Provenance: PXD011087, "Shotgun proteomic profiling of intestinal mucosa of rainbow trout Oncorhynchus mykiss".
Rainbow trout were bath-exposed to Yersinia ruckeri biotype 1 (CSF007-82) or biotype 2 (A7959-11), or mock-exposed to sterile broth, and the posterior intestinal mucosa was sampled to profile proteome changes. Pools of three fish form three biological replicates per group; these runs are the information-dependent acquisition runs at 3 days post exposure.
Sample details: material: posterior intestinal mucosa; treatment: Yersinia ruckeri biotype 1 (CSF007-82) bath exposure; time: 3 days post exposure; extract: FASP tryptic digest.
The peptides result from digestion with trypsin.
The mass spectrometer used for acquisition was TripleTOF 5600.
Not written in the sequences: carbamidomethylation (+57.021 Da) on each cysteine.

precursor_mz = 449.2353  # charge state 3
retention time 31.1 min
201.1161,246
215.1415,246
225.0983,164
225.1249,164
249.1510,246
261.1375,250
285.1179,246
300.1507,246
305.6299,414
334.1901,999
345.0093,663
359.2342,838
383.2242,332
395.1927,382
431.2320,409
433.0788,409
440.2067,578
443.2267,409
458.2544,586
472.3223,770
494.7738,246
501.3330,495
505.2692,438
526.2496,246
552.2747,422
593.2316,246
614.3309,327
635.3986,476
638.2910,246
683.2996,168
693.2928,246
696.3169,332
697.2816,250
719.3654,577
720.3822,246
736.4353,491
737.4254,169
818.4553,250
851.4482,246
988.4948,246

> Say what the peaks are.
y(3) (359.2342), y(4) (472.3223), y(5) (635.3986), y(6) (736.4353), y(7) (851.4482), y(8)(2+) (494.7738), y(9)(2+) (552.2747), b(5)(2+) (305.6299), b(5)-17 (593.2316), b(6)-18 (693.2928), p-18(3+) (443.2267)

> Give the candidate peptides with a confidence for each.
1) NKDHDTYLAIR, probability 0.99

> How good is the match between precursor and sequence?
Against the calculated m/z of 449.2335, the error is +4.0 ppm.